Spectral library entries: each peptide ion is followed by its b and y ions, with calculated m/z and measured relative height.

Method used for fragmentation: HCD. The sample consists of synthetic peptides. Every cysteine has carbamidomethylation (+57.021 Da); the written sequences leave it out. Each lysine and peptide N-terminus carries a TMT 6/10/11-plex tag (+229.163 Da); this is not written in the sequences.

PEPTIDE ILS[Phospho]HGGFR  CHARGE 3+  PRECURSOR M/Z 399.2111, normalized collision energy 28
175.119 (15) "y1"
287.148 (9) "y5 2+"
343.254 (21) "b1"
379.209 (14) "y3"
436.230 (100) "y4"
456.338 (13) "b2"
573.289 (3) "y5"

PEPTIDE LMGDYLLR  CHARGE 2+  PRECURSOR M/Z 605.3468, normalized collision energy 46
175.119 (59) "y1"
288.203 (7) "y2"
343.254 (24) "b1"
401.287 (4) "y3"
474.295 (9) "b2"
531.316 (8) "b3"
564.350 (32) "y4"
646.343 (100) "b4"
679.377 (2) "y5"
736.399 (3) "y6"
809.406 (17) "b5"
867.439 (4) "y7"
922.491 (2) "b6"

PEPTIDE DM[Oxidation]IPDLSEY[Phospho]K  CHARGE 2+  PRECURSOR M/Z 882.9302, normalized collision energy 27
345.197 (41) "b1"
376.276 (15) "y1"
492.233 (29) "b2"
580.776 (5) "y7 2+"
605.317 (93) "b3"
619.305 (21) "y2"
748.348 (5) "y3"
817.396 (63) "b5"
835.380 (24) "y4"
930.480 (19) "b6"
948.464 (75) "y5"
1017.512 (3) "b7"
1063.491 (5) "y6"
1146.555 (8) "b8"
1160.544 (100) "y7"
1273.628 (10) "y8"
1420.663 (10) "y9"

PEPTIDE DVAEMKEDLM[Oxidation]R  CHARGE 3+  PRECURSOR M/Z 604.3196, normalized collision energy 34
175.119 (24) "y1"
345.197 (15) "b1"
435.238 (20) "y3"
444.266 (6) "b2"
515.303 (6) "b3"
550.265 (3) "y4"
566.825 (15) "b6 2+"
584.307 (10) "y7 2+"
631.347 (13) "b7 2+"
644.345 (14) "b4"
684.347 (2) "y9 2+"
688.860 (100) "b8 2+"
733.881 (3) "y10 2+"
745.402 (19) "b9 2+"
775.386 (2) "b5"
818.920 (7) "b10 2+"

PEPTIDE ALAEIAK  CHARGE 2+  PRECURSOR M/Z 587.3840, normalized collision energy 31
301.207 (88) "b1"
376.276 (82) "y1"
414.291 (90) "b2"
447.313 (81) "y2"
485.328 (80) "b3"
560.397 (83) "y3"
614.371 (81) "b4"
689.440 (84) "y4"
727.455 (58) "b5"
760.477 (100) "y5"
798.492 (57) "b6"
873.561 (68) "y6"

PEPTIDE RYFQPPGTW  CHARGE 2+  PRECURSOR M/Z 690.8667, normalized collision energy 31
205.097 (12) "y1"
306.145 (11) "y2"
386.271 (6) "b1"
412.734 (25) "b4 2+"
460.219 (15) "y4"
461.261 (42) "b5 2+"
509.787 (12) "b6 2+"
538.298 (22) "b7 2+"
549.335 (3) "b2"
557.272 (100) "y5"
588.822 (32) "b8 2+"
696.403 (15) "b3"
824.462 (96) "b4"
921.514 (5) "b5"
1075.589 (14) "b7"
1176.636 (10) "b8"

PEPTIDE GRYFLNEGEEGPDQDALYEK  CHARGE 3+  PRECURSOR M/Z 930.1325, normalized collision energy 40
222.150 (9) "b2 2+"
287.192 (5) "b1"
303.682 (4) "b3 2+"
376.276 (92) "y1"
377.216 (6) "b4 2+"
433.758 (6) "b5 2+"
443.293 (13) "b2"
490.779 (19) "b6 2+"
505.318 (65) "y2"
555.301 (16) "b7 2+"
583.811 (21) "b8 2+"
606.356 (6) "b3"
648.333 (32) "b9 2+"
668.382 (100) "y3"
712.854 (22) "b10 2+"
741.365 (18) "b11 2+"
753.424 (10) "b4"
781.466 (40) "y4"
789.891 (3) "b12 2+"
847.405 (35) "b13 2+"
852.503 (36) "y5"
866.509 (13) "b5"
911.434 (5) "b14 2+"
967.530 (19) "y6"
968.947 (28) "b15 2+"
980.552 (16) "b6"
1004.466 (4) "b16 2+"
1095.588 (7) "y7"
1109.594 (17) "b7"
1166.616 (11) "b8"
1210.615 (5) "y8"
1295.658 (22) "b9"
1307.668 (4) "y9"
1364.690 (4) "y10"
1424.701 (15) "b10"
1481.722 (12) "b11"
1693.802 (6) "b13"

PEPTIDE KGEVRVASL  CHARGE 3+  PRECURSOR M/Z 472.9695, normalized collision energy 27
132.102 (31) "y1"
219.134 (47) "y2"
290.171 (3) "y3"
294.218 (29) "b1 2+"
322.728 (5) "b2 2+"
387.250 (100) "b3 2+"
436.784 (10) "b4 2+"
514.834 (3) "b5 2+"
599.887 (4) "b7 2+"
643.403 (5) "b8 2+"
644.409 (26) "y6"
830.473 (10) "y8"

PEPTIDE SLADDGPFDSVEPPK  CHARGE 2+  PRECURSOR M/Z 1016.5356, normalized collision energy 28
317.202 (4) "b1"
376.276 (16) "y1"
430.286 (6) "b2"
473.328 (9) "y2"
501.323 (8) "b3"
570.381 (100) "y3"
616.350 (21) "b4"
699.424 (10) "y4"
731.377 (48) "b5"
788.399 (6) "b6"
798.492 (1) "y5"
885.524 (18) "y6"
1000.551 (2) "y7"
1032.520 (2) "b8"
1147.547 (16) "b9"
1234.579 (3) "b10"
1244.672 (2) "y9"
1301.694 (15) "y10"
1333.647 (4) "b11"
1416.721 (3) "y11"
1462.690 (21) "b12"

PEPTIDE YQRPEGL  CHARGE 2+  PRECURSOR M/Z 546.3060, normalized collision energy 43
132.102 (29) "y1"
189.123 (25) "y2"
318.166 (7) "y3"
387.727 (6) "b4 2+"
393.234 (100) "b1"
415.219 (59) "y4"
452.248 (32) "b5 2+"
480.759 (6) "b6 2+"
521.292 (69) "b2"
571.320 (10) "y5"
677.393 (3) "b3"
699.378 (15) "y6"

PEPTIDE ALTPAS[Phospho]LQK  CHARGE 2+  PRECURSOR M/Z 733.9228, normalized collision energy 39
301.207 (100) "b1"
376.276 (73) "y1"
414.291 (92) "b2"
504.334 (21) "y2"
515.339 (83) "b3"
617.418 (16) "y3"
683.429 (8) "b5"

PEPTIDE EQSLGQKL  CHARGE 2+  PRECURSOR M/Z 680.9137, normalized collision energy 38
359.213 (100) "b1"
487.271 (66) "b2"
489.360 (48) "y2"
574.303 (68) "b3"
615.366 (56) "b7 2+"
617.418 (14) "y3"
674.440 (92) "y4"
687.387 (42) "b4"
744.409 (26) "b5"
787.524 (29) "y5"
872.468 (42) "b6"
874.556 (42) "y6"
1002.615 (42) "y7"

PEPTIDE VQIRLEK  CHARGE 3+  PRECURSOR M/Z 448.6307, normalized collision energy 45
253.163 (18) "y2 2+"
329.239 (73) "b1"
363.745 (12) "b4 2+"
376.276 (46) "y1"
387.755 (2) "y4 2+"
420.287 (1) "b5 2+"
444.297 (2) "y5 2+"
457.297 (100) "b2"
484.808 (3) "b6 2+"
505.318 (40) "y2"
508.327 (5) "y6 2+"
570.381 (19) "b3"
618.402 (29) "y3"
968.609 (1) "b6"

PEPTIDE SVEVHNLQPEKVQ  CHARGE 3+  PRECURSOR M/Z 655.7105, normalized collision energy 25
147.076 (1) "y1"
391.224 (15) "b5 2+"
415.253 (20) "y5 2+"
448.245 (48) "b6 2+"
479.282 (2) "y6 2+"
504.787 (44) "b7 2+"
545.313 (10) "b3"
568.817 (100) "b8 2+"
592.845 (1) "y8 2+"
603.403 (3) "y3"
644.382 (9) "b4"
661.375 (2) "y9 2+"
710.909 (5) "y10 2+"
732.445 (1) "y4"
781.441 (6) "b5"
829.498 (70) "y5"
895.484 (1) "b6"
957.557 (10) "y6"
1008.568 (2) "b7"
1070.641 (5) "y7"
1136.626 (3) "b8"
1184.684 (3) "y8"